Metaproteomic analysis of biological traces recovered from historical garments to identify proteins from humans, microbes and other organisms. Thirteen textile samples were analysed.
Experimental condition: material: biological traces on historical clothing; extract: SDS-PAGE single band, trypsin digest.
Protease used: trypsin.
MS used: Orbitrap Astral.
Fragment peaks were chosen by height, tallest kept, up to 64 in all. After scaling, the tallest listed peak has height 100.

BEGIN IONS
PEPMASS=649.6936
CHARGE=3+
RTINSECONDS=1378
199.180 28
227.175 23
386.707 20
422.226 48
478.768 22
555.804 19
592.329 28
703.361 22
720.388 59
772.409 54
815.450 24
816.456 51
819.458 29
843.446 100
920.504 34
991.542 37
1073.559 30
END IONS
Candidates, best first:
  RPIYAGNAIATVQSSASIK, probability 90%
Modifications: none; Elemental formula: C85H143N25O27; Theoretical neutral mass: 1946.0585 Da; Precursor error: +0.2 ppm; Explained intensity: 79%; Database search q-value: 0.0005; Neutral mass: 1946.059 Da; Residues whose order the peaks leave open: R1-N7, S14-K19
Labelled peaks:
843.446 → b8
720.388 → y7
772.409 → b7
422.226 → b8^2
991.542 → y10
920.504 → y9
819.458 → y8
592.329 → y6
815.450 → a8
478.768 → b9^2
703.361 → y7-NH3
386.707 → b7^2
555.804 → b11-H2O^2